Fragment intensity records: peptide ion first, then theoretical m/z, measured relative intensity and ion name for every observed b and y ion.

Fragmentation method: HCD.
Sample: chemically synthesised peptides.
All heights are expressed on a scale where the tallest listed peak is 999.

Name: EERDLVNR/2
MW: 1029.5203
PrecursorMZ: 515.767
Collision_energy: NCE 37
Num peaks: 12
175.119 949 y1
289.162 190 y2
386.725 310 y6^2
388.230 200 y3
415.194 110 b3
451.246 999 y7^2
501.314 340 y4
530.221 220 b4
616.341 360 y5
643.305 210 b5
742.373 140 b6
856.416 190 b7

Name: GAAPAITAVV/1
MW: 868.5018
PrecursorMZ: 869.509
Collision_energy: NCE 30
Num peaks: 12
200.103 110 b3
217.155 110 y2
288.192 50 y3
297.156 340 b4
368.193 999 b5
389.239 70 y4
481.277 729 b6
582.325 480 b7
653.362 539 b8
670.413 240 y7
741.451 60 y8
752.430 280 b9

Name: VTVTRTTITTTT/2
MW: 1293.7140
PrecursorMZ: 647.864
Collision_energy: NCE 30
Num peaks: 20
120.066 290 y1
201.123 420 b2
221.113 879 y2
322.161 180 y3
380.222 80 b7^2
401.239 40 b4
423.209 110 y4
436.764 70 b8^2
487.287 110 b9^2
557.341 130 b5
658.388 70 b6
759.436 300 b7
872.520 999 b8
894.489 70 y8
973.568 739 b9
995.537 200 y9
1074.615 689 b10
1094.605 250 y10
1175.663 100 b11
1195.653 50 y11

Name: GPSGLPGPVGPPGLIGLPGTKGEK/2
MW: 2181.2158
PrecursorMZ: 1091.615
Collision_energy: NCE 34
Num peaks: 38
147.113 30 y1
155.081 200 b2
242.114 80 b3
276.155 10 y2
299.135 120 b4
333.177 150 y3
412.219 150 b5
461.272 100 y4
509.272 40 b6
562.320 50 y5
566.293 50 b7
619.341 60 y6
663.346 10 b8
682.401 140 y14^2
710.912 50 y15^2
716.394 999 y7
762.414 70 b9
808.972 60 y17^2
819.436 60 b10
829.478 70 y8
837.483 40 y18^2
886.009 300 y19^2
886.499 749 y9
916.489 10 b11
942.551 70 y20^2
999.583 100 y10
1112.667 30 y11
1169.689 60 y12
1183.647 20 b14
1266.742 120 y13
1353.753 10 b16
1363.794 240 y14
1420.816 210 y15
1466.837 20 b17
1519.884 20 y16
1616.937 40 y17
1673.958 30 y18
1771.011 110 y19

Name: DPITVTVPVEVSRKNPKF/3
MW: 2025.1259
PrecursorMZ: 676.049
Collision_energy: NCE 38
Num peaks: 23
166.086 260 y1
213.087 649 b2
294.181 210 y2
326.171 400 b3
391.234 180 y3
427.219 120 b4
505.277 40 y4
552.812 50 y9^2
602.346 140 y10^2
633.372 50 y5
650.872 799 y11^2
700.406 90 y12^2
750.930 80 y13^2
789.473 30 y6
800.464 20 y14^2
850.988 50 y15^2
876.505 110 y7
975.573 140 y8
1104.616 210 y9
1203.684 100 y10
1300.737 999 y11
1399.806 40 y12
1500.853 60 y13

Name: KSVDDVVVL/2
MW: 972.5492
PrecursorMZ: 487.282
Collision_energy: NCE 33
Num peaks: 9
132.102 559 y1
216.134 10 b2
231.170 420 y2
315.203 50 b3
430.230 110 b4
545.257 270 b5
644.325 899 b6
743.393 999 b7
842.462 150 b8

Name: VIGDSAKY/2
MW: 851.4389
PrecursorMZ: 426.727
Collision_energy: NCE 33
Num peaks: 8
182.081 220 y1
213.160 250 b2
310.176 699 y2
381.213 100 y3
468.245 370 y4
583.272 50 y5
640.294 999 y6
753.378 260 y7

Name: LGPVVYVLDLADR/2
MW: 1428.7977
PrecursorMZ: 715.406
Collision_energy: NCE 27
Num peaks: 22
171.113 10 b2
175.119 60 y1
268.166 90 b3
290.146 40 y2
361.183 60 y3
367.234 230 b4
466.302 340 b5
474.267 110 y4
589.294 210 y5
629.366 110 b6
630.353 549 y11^2
658.864 60 y12^2
702.378 340 y6
728.434 80 b7
801.446 350 y7
841.518 20 b8
956.545 10 b9
964.510 999 y8
1063.578 490 y9
1162.647 60 y10
1259.699 20 y11
1316.721 30 y12

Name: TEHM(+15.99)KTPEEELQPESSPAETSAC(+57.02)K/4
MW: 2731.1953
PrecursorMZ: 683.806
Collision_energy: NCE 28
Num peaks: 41
147.113 40 y1
231.098 10 b2
307.143 50 y2
368.156 30 b3
372.671 10 b6^2
378.181 40 y3
432.200 729 y8^2
465.213 80 y4
475.716 80 y9^2
485.719 10 b8^2
490.557 40 b12^3
515.192 30 b4
522.908 10 b13^3
550.240 30 b9^2
565.923 20 b14^3
566.260 180 y5
594.933 10 b15^3
614.761 170 b10^2
632.280 160 y12^2
643.287 30 b5
671.303 290 b11^2
695.303 200 y6
696.309 50 y13^2
735.332 999 b12^2
744.334 40 b6
766.340 200 y7
783.859 10 b13^2
848.380 120 b14^2
863.393 629 y8
891.896 50 b15^2
935.412 90 b16^2
950.425 100 y9
970.430 20 b8
1019.457 30 b18^2
1037.457 250 y10
1099.472 10 b9
1166.499 20 y11
1228.515 20 b10
1263.552 50 y12
1341.599 30 b11
1469.658 70 b12

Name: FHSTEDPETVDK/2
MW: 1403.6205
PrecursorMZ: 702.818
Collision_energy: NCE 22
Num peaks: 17
147.113 30 y1
262.140 80 y2
285.135 859 b2
361.208 20 y3
372.167 120 b3
462.256 30 y4
602.257 50 b5
629.283 340 y11^2
688.351 430 y6
717.284 300 b6
803.378 70 y7
932.421 60 y8
943.379 30 b8
1033.468 180 y9
1120.500 999 y10
1143.495 50 b10
1258.522 50 b11

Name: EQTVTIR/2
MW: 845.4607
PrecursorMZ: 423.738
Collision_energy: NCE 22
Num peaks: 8
175.119 90 y1
258.108 90 b2
288.203 120 y2
295.187 60 y5^2
359.216 20 y6^2
389.251 999 y3
488.319 230 y4
589.367 579 y5

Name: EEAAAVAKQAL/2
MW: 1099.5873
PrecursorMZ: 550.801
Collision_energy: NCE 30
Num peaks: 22
132.102 353 y1
203.139 244 y2
259.092 719 b2
315.203 49 y6^2
330.130 475 b3
331.198 207 y3
350.721 24 y7^2
401.167 207 b4
449.735 49 b9^2
459.293 451 y4
472.204 207 b5
485.254 24 b10^2
530.330 999 y5
571.272 97 b6
629.398 731 y6
642.309 37 b7
700.435 695 y7
770.404 37 b8
771.472 292 y8
842.509 341 y9
898.463 97 b9
969.500 73 b10

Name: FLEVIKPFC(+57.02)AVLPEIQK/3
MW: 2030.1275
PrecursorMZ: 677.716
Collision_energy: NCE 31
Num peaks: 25
147.113 220 y1
261.160 639 b2
275.171 180 y2
307.679 120 y5^2
388.255 150 y3
390.202 280 b3
489.271 120 b4
602.355 70 b5
614.351 999 y5
651.350 180 y11^2
715.397 320 y12^2
727.435 430 y6
771.939 140 y13^2
821.473 200 y14^2
826.503 160 y7
827.503 40 b7
885.995 679 y15^2
897.540 120 y8
942.537 110 y16^2
1057.571 90 y9
1204.639 50 y10
1205.639 110 b10
1301.692 689 y11
1304.707 60 b11
1429.787 30 y12

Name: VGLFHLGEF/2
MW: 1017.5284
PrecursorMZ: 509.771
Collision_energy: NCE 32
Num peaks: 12
157.097 250 b2
166.086 889 y1
270.181 50 b3
465.234 50 y4
554.309 80 b5
602.293 420 y5
667.393 120 b6
724.414 100 b7
749.362 330 y6
853.457 180 b8
862.446 160 y7
919.467 999 y8